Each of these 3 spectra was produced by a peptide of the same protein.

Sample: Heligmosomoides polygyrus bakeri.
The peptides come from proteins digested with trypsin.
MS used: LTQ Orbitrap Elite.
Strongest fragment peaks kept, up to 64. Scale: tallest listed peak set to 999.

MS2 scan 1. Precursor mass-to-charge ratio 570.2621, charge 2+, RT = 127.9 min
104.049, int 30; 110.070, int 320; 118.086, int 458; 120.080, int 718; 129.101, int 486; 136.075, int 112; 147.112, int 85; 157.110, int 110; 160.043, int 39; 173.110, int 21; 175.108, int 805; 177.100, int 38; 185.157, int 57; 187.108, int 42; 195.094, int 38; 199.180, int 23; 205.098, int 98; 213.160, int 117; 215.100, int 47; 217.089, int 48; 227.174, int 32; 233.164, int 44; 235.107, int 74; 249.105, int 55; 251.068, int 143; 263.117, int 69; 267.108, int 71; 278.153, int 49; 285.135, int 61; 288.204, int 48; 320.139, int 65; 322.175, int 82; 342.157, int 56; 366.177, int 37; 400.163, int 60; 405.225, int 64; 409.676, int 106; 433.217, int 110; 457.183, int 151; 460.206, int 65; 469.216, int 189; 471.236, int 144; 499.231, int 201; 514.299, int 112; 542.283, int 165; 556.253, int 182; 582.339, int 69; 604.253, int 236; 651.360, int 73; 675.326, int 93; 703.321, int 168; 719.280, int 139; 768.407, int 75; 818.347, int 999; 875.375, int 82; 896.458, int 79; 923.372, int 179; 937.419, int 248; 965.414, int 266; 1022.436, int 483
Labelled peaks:
118.086	y1
175.108	y2
322.175	y3
215.100	b2
499.231	b4
556.253	b5
703.321	b6
818.347	b7
409.676	b7++
965.414	b8
1022.436	b9
187.108	a2
471.236	a4
675.326	a6
937.419	a8
177.100	GF-CO internal
205.098	GF internal
285.135	FH internal
342.157	FHG internal
400.163	DFH internal
457.183	DFHG internal
110.070	imm. H
120.080	imm. F
Sequence: VDFHGFDFGV [0.99]

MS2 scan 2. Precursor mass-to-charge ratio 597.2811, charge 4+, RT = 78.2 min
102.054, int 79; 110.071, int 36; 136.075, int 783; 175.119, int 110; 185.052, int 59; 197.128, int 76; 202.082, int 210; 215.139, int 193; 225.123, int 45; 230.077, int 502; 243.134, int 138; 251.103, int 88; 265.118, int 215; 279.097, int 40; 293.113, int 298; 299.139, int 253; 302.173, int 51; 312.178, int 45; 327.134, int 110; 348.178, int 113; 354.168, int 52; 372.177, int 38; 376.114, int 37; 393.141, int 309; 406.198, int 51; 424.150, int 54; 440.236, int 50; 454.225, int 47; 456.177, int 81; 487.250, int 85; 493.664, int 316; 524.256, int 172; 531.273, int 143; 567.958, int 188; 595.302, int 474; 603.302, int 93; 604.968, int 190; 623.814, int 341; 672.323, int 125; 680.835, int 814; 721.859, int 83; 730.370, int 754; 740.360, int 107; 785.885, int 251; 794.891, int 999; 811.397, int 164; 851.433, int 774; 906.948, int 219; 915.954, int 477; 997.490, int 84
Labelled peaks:
175.119	y1
312.178	y2
440.236	y3
603.302	y4
740.360	y5
811.397	y6
406.198	y6++
531.273	y8++
595.302	y9++
623.814	y10++
680.835	y11++
454.225	y11+++
730.370	y12++
487.250	y12+++
794.891	y13++
851.433	y14++
567.958	y14+++
915.954	y15++
997.490	y16++
230.077	b2
393.141	b3
672.323	y11-NH3++
721.859	y12-NH3++
785.885	y13-H2O++
906.948	y15-H2O++
376.114	b3-NH3
202.082	a2
215.139	EI-CO internal
225.123	EI-H2O internal
243.134	EI internal
251.103	DY-CO internal
265.118	YE-CO internal
279.097	DY internal
293.113	YE internal
299.139	YY-CO internal
327.134	YY internal
354.168	EIE-H2O internal
372.177	EIE internal
456.177	YYE internal
102.054	imm. E
110.071	imm. H
136.075	imm. Y
Sequence: NDYYEIEVNGQHLAHYQHR [0.99]

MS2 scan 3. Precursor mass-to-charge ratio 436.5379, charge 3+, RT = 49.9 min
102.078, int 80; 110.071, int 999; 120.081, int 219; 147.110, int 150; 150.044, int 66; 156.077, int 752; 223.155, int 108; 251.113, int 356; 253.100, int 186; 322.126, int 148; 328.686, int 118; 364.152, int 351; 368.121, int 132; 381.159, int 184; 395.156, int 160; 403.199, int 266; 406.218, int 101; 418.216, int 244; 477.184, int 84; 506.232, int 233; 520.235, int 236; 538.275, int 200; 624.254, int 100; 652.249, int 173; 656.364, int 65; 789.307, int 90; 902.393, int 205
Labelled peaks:
156.077	y1
406.218	y3
656.364	y5
328.686	y5++
368.121	b3
652.249	b5
789.307	b6
395.156	b6++
902.393	b7
520.235	b8++
624.254	a5
110.071	imm. H
120.081	imm. F
Sequence: HDDHFHIHIH [0.99]

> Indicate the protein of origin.
Galectin (HPBE_LOCUS11953, A0A183FUQ2).

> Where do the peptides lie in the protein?
HDDHFHIHIH (85-94), NDYYEIEVNGQHLAHYQHR (97-115), VDFHGFDFGV (135-144).

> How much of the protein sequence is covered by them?
covered=39; length=151 residues; coverage=26%